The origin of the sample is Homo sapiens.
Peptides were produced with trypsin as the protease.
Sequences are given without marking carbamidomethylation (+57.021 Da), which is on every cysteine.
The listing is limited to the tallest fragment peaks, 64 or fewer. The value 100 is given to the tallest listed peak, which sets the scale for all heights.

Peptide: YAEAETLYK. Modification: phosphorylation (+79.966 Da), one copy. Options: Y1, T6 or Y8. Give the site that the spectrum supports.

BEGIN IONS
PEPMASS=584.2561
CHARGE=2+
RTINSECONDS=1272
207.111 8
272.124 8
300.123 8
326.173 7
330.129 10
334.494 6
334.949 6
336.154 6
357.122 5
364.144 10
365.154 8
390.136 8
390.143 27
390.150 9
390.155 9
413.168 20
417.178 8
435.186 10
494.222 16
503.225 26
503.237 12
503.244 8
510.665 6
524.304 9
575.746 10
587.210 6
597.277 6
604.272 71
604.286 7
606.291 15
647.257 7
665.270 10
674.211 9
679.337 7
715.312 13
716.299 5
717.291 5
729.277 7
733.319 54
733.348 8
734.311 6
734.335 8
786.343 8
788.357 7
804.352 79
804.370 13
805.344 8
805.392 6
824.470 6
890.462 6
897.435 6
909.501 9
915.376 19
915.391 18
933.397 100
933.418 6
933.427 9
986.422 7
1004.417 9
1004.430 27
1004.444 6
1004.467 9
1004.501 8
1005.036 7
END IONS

Answer: Y8 (YAEAETLY[Phospho]K). Y8, not T6, is consistent with y2 at 390.143, y3 at 503.225 and b6 at 665.270. A modification at Y8 accounts for y4 at 604.272, y6 at 804.352 and y7 at 933.397, whereas one at Y1 does not.

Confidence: secure, 99%
What each peak is:
390.143	y2
503.225	y3
604.272	y4
733.319	y5
804.352	y6
933.397	y7
1004.430	y8
364.144	b3
435.186	b4
665.270	b6
715.312	y5-H2O
716.299	y5-NH3
786.343	y6-H2O
915.391	y7-H2O
986.422	y8-H2O
417.178	b4-H2O
647.257	b6-H2O
207.111	a2
336.154	a3
575.746	precursor-NH3(2+)
272.124	int. AEA
330.129	int. EAE
357.122	int. LY[Phospho]
587.210	int. ETLY[Phospho]